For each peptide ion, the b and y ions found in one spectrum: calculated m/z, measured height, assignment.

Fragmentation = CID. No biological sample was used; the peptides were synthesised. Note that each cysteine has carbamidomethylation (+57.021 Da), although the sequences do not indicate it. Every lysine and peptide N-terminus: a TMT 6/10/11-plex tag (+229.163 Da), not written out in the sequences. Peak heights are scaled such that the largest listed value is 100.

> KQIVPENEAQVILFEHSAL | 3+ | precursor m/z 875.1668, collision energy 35
[
productMz 358.247; RelativeIntensity 9; ion b2^2+
productMz 414.789; RelativeIntensity 26; ion b3^2+
productMz 427.230; RelativeIntensity 8; ion y4
productMz 464.323; RelativeIntensity 60; ion b4^2+
productMz 512.850; RelativeIntensity 2; ion b5^2+
productMz 556.273; RelativeIntensity 5; ion y5
productMz 577.371; RelativeIntensity 12; ion b6^2+
productMz 578.822; RelativeIntensity 2; ion y10^2+
productMz 587.428; RelativeIntensity 3; ion b1
productMz 614.340; RelativeIntensity 2; ion y11^2+
productMz 634.392; RelativeIntensity 11; ion b7^2+
productMz 698.914; RelativeIntensity 34; ion b8^2+
productMz 703.341; RelativeIntensity 9; ion y6
productMz 715.487; RelativeIntensity 3; ion b2
productMz 734.432; RelativeIntensity 18; ion b9^2+
productMz 798.461; RelativeIntensity 72; ion b10^2+
productMz 800.404; RelativeIntensity 8; ion y14^2+
productMz 816.425; RelativeIntensity 22; ion y7
productMz 828.571; RelativeIntensity 11; ion b3
productMz 847.996; RelativeIntensity 100; ion b11^2+
productMz 848.931; RelativeIntensity 18; ion y15^2+
productMz 904.538; RelativeIntensity 88; ion b12^2+
productMz 927.639; RelativeIntensity 48; ion b4
productMz 929.509; RelativeIntensity 14; ion y8
productMz 961.080; RelativeIntensity 60; ion b13^2+
productMz 1028.578; RelativeIntensity 6; ion y9
productMz 1034.614; RelativeIntensity 20; ion b14^2+
productMz 1099.135; RelativeIntensity 54; ion b15^2+
productMz 1153.734; RelativeIntensity 3; ion b6
productMz 1156.636; RelativeIntensity 3; ion y10
productMz 1227.673; RelativeIntensity 5; ion y11
productMz 1467.857; RelativeIntensity 2; ion b9
productMz 1470.759; RelativeIntensity 3; ion y13
productMz 1696.854; RelativeIntensity 11; ion y15
]

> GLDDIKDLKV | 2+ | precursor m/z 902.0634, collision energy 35
[
productMz 287.192; RelativeIntensity 4; ion b1
productMz 400.276; RelativeIntensity 6; ion b2
productMz 475.344; RelativeIntensity 11; ion y2
productMz 515.303; RelativeIntensity 50; ion b3
productMz 530.860; RelativeIntensity 4; ion y5^2+
productMz 550.839; RelativeIntensity 2; ion b6^2+
productMz 587.402; RelativeIntensity 57; ion y6^2+
productMz 588.428; RelativeIntensity 95; ion y3
productMz 608.353; RelativeIntensity 26; ion b7^2+
productMz 630.330; RelativeIntensity 61; ion b4
productMz 644.916; RelativeIntensity 52; ion y7^2+
productMz 664.895; RelativeIntensity 3; ion b8^2+
productMz 702.429; RelativeIntensity 9; ion y8^2+
productMz 703.455; RelativeIntensity 13; ion y4
productMz 743.414; RelativeIntensity 7; ion b5
productMz 758.971; RelativeIntensity 5; ion y9^2+
productMz 843.524; RelativeIntensity 54; ion b9^2+
productMz 1060.713; RelativeIntensity 12; ion y5
productMz 1100.672; RelativeIntensity 11; ion b6
productMz 1173.797; RelativeIntensity 49; ion y6
productMz 1215.698; RelativeIntensity 100; ion b7
productMz 1288.824; RelativeIntensity 39; ion y7
productMz 1328.783; RelativeIntensity 9; ion b8
productMz 1403.851; RelativeIntensity 5; ion y8
productMz 1516.935; RelativeIntensity 1; ion y9
]

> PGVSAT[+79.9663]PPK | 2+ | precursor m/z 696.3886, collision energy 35
[
productMz 376.276; RelativeIntensity 31; ion y1
productMz 384.244; RelativeIntensity 2; ion b2
productMz 411.720; RelativeIntensity 2; ion y5^2+
productMz 455.236; RelativeIntensity 2; ion y6^2+
productMz 473.328; RelativeIntensity 9; ion y2
productMz 483.313; RelativeIntensity 6; ion b3
productMz 533.281; RelativeIntensity 2; ion y8^2+
productMz 570.345; RelativeIntensity 100; ion b4
productMz 641.382; RelativeIntensity 5; ion b5
productMz 751.395; RelativeIntensity 2; ion y4
productMz 822.396; RelativeIntensity 8; ion b6
productMz 909.464; RelativeIntensity 2; ion y6
productMz 919.449; RelativeIntensity 2; ion b7
productMz 1016.502; RelativeIntensity 3; ion b8
productMz 1065.554; RelativeIntensity 1; ion y8
]

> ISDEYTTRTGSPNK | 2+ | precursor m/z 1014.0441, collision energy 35
[
productMz 343.254; RelativeIntensity 5; ion b1
productMz 376.276; RelativeIntensity 9; ion y1
productMz 430.286; RelativeIntensity 3; ion b2
productMz 490.319; RelativeIntensity 3; ion y2
productMz 545.313; RelativeIntensity 36; ion b3
productMz 587.371; RelativeIntensity 17; ion y3
productMz 598.311; RelativeIntensity 3; ion b8^2+
productMz 674.356; RelativeIntensity 19; ion b4
productMz 677.346; RelativeIntensity 10; ion b10^2+
productMz 720.862; RelativeIntensity 1; ion b11^2+
productMz 731.425; RelativeIntensity 10; ion y5
productMz 741.891; RelativeIntensity 100; ion y11^2+
productMz 799.405; RelativeIntensity 11; ion y12^2+
productMz 826.410; RelativeIntensity 6; ion b13^2+
productMz 832.473; RelativeIntensity 19; ion y6
productMz 837.419; RelativeIntensity 8; ion b5
productMz 842.921; RelativeIntensity 10; ion y13^2+
productMz 938.467; RelativeIntensity 9; ion b6
productMz 988.574; RelativeIntensity 10; ion y7
productMz 1039.515; RelativeIntensity 1; ion b7
productMz 1089.621; RelativeIntensity 7; ion y8
productMz 1190.669; RelativeIntensity 6; ion y9
productMz 1195.616; RelativeIntensity 12; ion b8
productMz 1296.663; RelativeIntensity 4; ion b9
productMz 1353.685; RelativeIntensity 19; ion b10
productMz 1440.717; RelativeIntensity 11; ion b11
productMz 1482.775; RelativeIntensity 42; ion y11
productMz 1597.802; RelativeIntensity 3; ion y12
productMz 1651.812; RelativeIntensity 6; ion b13
productMz 1684.834; RelativeIntensity 13; ion y13
]

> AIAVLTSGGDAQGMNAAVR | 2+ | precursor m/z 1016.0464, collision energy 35
[
productMz 301.207; RelativeIntensity 12; ion b1
productMz 414.291; RelativeIntensity 37; ion b2
productMz 485.328; RelativeIntensity 65; ion b3
productMz 530.305; RelativeIntensity 1; ion y5
productMz 584.397; RelativeIntensity 68; ion b4
productMz 617.286; RelativeIntensity 2; ion y13^2+
productMz 661.345; RelativeIntensity 7; ion y6
productMz 667.810; RelativeIntensity 1; ion y14^2+
productMz 697.481; RelativeIntensity 60; ion b5
productMz 718.366; RelativeIntensity 27; ion y7
productMz 798.529; RelativeIntensity 30; ion b6
productMz 846.425; RelativeIntensity 15; ion y8
productMz 865.946; RelativeIntensity 3; ion y18^2+
productMz 885.561; RelativeIntensity 9; ion b7
productMz 917.462; RelativeIntensity 100; ion y9
productMz 942.582; RelativeIntensity 5; ion b8
productMz 999.604; RelativeIntensity 12; ion b9
productMz 1032.489; RelativeIntensity 6; ion y10
productMz 1089.511; RelativeIntensity 10; ion y11
productMz 1114.631; RelativeIntensity 64; ion b10
productMz 1146.532; RelativeIntensity 58; ion y12
productMz 1185.668; RelativeIntensity 13; ion b11
productMz 1233.564; RelativeIntensity 40; ion y13
productMz 1313.726; RelativeIntensity 16; ion b12
productMz 1334.612; RelativeIntensity 88; ion y14
productMz 1370.748; RelativeIntensity 6; ion b13
productMz 1447.696; RelativeIntensity 67; ion y15
productMz 1501.788; RelativeIntensity 11; ion b14
productMz 1546.764; RelativeIntensity 21; ion y16
productMz 1615.831; RelativeIntensity 2; ion b15
productMz 1617.801; RelativeIntensity 30; ion y17
productMz 1686.868; RelativeIntensity 7; ion b16
productMz 1730.885; RelativeIntensity 10; ion y18
productMz 1757.905; RelativeIntensity 2; ion b17
productMz 1856.974; RelativeIntensity 5; ion b18
]

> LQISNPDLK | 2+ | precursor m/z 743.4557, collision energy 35
[
productMz 343.254; RelativeIntensity 15; ion b1
productMz 376.276; RelativeIntensity 14; ion y1
productMz 471.313; RelativeIntensity 27; ion b2
productMz 489.360; RelativeIntensity 100; ion y2
productMz 584.397; RelativeIntensity 20; ion b3
productMz 604.387; RelativeIntensity 3; ion y3
productMz 671.429; RelativeIntensity 14; ion b4
productMz 701.440; RelativeIntensity 37; ion y4
productMz 785.472; RelativeIntensity 34; ion b5
productMz 815.482; RelativeIntensity 10; ion y5
productMz 882.525; RelativeIntensity 2; ion b6
productMz 902.514; RelativeIntensity 29; ion y6
productMz 997.552; RelativeIntensity 83; ion b7
productMz 1015.599; RelativeIntensity 15; ion y7
productMz 1110.636; RelativeIntensity 8; ion b8
productMz 1143.657; RelativeIntensity 15; ion y8
]

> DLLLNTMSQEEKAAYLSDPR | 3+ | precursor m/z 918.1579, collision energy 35
[
productMz 272.172; RelativeIntensity 6; ion y2
productMz 571.365; RelativeIntensity 1; ion b3
productMz 684.449; RelativeIntensity 1; ion b4
productMz 899.540; RelativeIntensity 1; ion b6
productMz 931.011; RelativeIntensity 2; ion b12^2+
productMz 966.529; RelativeIntensity 3; ion b13^2+
productMz 1002.048; RelativeIntensity 5; ion b14^2+
productMz 1083.579; RelativeIntensity 5; ion b15^2+
productMz 1140.121; RelativeIntensity 3; ion b16^2+
productMz 1183.638; RelativeIntensity 1; ion b17^2+
productMz 1241.151; RelativeIntensity 100; ion b18^2+
]

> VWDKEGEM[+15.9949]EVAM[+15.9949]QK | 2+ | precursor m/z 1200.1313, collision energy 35
[
productMz 630.345; RelativeIntensity 100; ion b3
productMz 821.475; RelativeIntensity 50; ion y5
productMz 885.463; RelativeIntensity 100; ion y11^2+
productMz 1116.645; RelativeIntensity 75; ion b5
productMz 1283.617; RelativeIntensity 25; ion y9
productMz 1302.709; RelativeIntensity 50; ion b7
productMz 1677.856; RelativeIntensity 25; ion b10
productMz 1769.918; RelativeIntensity 75; ion y11
]

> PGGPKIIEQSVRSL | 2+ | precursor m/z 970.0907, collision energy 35
[
productMz 375.235; RelativeIntensity 2; ion y3
productMz 384.244; RelativeIntensity 11; ion b2
productMz 441.266; RelativeIntensity 13; ion b3
productMz 474.303; RelativeIntensity 7; ion y4
productMz 538.319; RelativeIntensity 2; ion b4
productMz 561.336; RelativeIntensity 22; ion y5
productMz 625.897; RelativeIntensity 17; ion b8^2+
productMz 689.394; RelativeIntensity 91; ion y6
productMz 733.443; RelativeIntensity 39; ion b10^2+
productMz 749.961; RelativeIntensity 22; ion y11^2+
productMz 778.472; RelativeIntensity 20; ion y12^2+
productMz 782.977; RelativeIntensity 30; ion b11^2+
productMz 806.983; RelativeIntensity 2; ion y13^2+
productMz 818.437; RelativeIntensity 30; ion y7
productMz 861.027; RelativeIntensity 100; ion b12^2+
productMz 895.577; RelativeIntensity 61; ion b5
productMz 904.543; RelativeIntensity 59; ion b13^2+
productMz 931.521; RelativeIntensity 26; ion y8
productMz 1008.661; RelativeIntensity 28; ion b6
productMz 1044.605; RelativeIntensity 17; ion y9
productMz 1121.745; RelativeIntensity 30; ion b7
productMz 1250.787; RelativeIntensity 72; ion b8
productMz 1378.846; RelativeIntensity 15; ion b9
productMz 1401.863; RelativeIntensity 2; ion y10
productMz 1465.878; RelativeIntensity 7; ion b10
productMz 1498.915; RelativeIntensity 17; ion y11
productMz 1555.937; RelativeIntensity 17; ion y12
productMz 1564.946; RelativeIntensity 9; ion b11
productMz 1612.958; RelativeIntensity 13; ion y13
]

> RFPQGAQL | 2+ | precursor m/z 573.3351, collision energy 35
[
productMz 260.160; RelativeIntensity 2; ion y2
productMz 379.729; RelativeIntensity 6; ion b4^2+
productMz 386.271; RelativeIntensity 11; ion b1
productMz 388.219; RelativeIntensity 1; ion y4
productMz 408.240; RelativeIntensity 7; ion b5^2+
productMz 443.758; RelativeIntensity 19; ion b6^2+
productMz 507.788; RelativeIntensity 92; ion b7^2+
productMz 516.278; RelativeIntensity 100; ion y5
productMz 533.340; RelativeIntensity 7; ion b2
productMz 613.330; RelativeIntensity 13; ion y6
productMz 630.393; RelativeIntensity 2; ion b3
productMz 758.451; RelativeIntensity 4; ion b4
productMz 760.399; RelativeIntensity 7; ion y7
productMz 815.473; RelativeIntensity 3; ion b5
productMz 886.510; RelativeIntensity 11; ion b6
productMz 1014.568; RelativeIntensity 2; ion b7
]

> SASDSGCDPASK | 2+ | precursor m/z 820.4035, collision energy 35
[
productMz 317.202; RelativeIntensity 1; ion b1
productMz 376.276; RelativeIntensity 6; ion y1
productMz 388.239; RelativeIntensity 2; ion b2
productMz 463.308; RelativeIntensity 5; ion y2
productMz 475.271; RelativeIntensity 3; ion b3
productMz 534.345; RelativeIntensity 1; ion y3
productMz 590.298; RelativeIntensity 30; ion b4
productMz 626.787; RelativeIntensity 2; ion y10^2+
productMz 631.398; RelativeIntensity 100; ion y4
productMz 677.330; RelativeIntensity 3; ion b5
productMz 734.352; RelativeIntensity 2; ion b6
productMz 746.425; RelativeIntensity 3; ion y5
productMz 894.382; RelativeIntensity 3; ion b7
productMz 963.477; RelativeIntensity 2; ion y7
productMz 1009.409; RelativeIntensity 83; ion b8
productMz 1050.509; RelativeIntensity 20; ion y8
productMz 1165.536; RelativeIntensity 2; ion y9
productMz 1177.499; RelativeIntensity 2; ion b10
productMz 1252.568; RelativeIntensity 3; ion y10
productMz 1264.531; RelativeIntensity 2; ion b11
productMz 1323.605; RelativeIntensity 1; ion y11
]